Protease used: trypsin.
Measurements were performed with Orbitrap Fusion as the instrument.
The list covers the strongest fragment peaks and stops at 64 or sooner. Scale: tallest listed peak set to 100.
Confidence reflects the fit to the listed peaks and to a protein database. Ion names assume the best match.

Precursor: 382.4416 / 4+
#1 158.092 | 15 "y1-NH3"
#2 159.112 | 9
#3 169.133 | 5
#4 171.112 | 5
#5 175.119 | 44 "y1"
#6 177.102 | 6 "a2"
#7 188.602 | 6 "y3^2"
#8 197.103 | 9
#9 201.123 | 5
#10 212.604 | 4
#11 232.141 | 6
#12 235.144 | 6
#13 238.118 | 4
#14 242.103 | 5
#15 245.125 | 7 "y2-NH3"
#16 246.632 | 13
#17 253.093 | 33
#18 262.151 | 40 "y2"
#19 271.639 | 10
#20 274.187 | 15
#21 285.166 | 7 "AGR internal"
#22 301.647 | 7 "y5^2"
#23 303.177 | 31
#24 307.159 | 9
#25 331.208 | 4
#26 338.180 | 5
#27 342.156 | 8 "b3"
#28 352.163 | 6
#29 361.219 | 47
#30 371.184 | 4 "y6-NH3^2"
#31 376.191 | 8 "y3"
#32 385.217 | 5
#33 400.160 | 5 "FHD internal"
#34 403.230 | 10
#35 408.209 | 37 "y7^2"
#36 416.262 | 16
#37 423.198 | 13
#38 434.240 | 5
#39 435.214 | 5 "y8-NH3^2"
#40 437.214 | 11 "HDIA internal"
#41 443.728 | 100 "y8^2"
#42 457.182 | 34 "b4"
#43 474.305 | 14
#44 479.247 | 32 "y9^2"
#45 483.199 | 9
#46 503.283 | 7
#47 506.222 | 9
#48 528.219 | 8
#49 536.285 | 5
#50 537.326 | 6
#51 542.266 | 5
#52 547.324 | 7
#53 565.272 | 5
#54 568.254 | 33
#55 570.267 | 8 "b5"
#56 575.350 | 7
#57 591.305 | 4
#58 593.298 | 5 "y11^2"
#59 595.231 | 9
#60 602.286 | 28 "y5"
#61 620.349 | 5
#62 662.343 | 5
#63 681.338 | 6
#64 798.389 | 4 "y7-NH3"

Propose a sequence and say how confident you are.
  GFHDIAAGRPENSR (confident)
Probably mixed in: DHVALVEDSR, 3+, precursor 380.86. Ions: 253.09 b2, 352.16 b3, 423.20 b4, 506.22 y4, 536.29 b5